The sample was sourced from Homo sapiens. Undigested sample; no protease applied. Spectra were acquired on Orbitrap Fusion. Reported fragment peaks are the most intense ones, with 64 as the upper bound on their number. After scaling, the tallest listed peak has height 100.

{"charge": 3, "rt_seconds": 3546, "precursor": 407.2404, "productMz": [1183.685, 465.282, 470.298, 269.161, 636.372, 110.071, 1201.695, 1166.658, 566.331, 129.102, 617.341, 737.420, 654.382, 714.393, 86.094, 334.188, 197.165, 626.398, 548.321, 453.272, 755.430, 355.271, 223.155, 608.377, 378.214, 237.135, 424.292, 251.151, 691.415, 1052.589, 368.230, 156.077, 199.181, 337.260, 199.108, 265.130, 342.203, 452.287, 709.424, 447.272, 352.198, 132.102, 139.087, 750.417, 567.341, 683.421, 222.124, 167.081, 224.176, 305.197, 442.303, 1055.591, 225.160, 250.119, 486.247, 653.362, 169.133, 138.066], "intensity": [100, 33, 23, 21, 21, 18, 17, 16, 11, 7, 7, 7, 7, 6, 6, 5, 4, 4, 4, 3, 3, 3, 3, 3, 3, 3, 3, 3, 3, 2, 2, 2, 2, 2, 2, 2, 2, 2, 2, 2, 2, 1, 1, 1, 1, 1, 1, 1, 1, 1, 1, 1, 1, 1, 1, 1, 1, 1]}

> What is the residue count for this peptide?
11 amino acid residues.

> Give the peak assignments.
132.102,y1+ +I
269.161,y2+ +H
368.230,y3+ +V
465.282,y4+ +P
566.331,y5+ +T
653.362,y6+ +S
750.417,y7+ +P
355.271,b3+ +KLL
470.298,b4+ +D
654.382,b6+ +PS
755.430,b7+ +T
378.214,b7++
251.151,y2-H2O+
447.272,y4-H2O+
548.321,y5-H2O+
224.176,b2-H2O+
225.160,b2-NH3+
337.260,b3-H2O+
169.133,b3-H2O++
452.287,b4-H2O+
453.272,b4-NH3+
636.372,b6-H2O+
737.420,b7-H2O+
442.303,a4+
199.108,int TP
237.135,int VH
334.188,int PVH
342.203,int LLD
86.094,imm(L/I)
110.071,imm(H)

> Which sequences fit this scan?
1) KLLDPSTPVHI - 0.99

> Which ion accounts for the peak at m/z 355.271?
The peak at m/z 355.271 is b3+: the first 3 residues (KLL), charge 1+.

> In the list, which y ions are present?
y1, y2, y3, y4, y5, y6 and y7.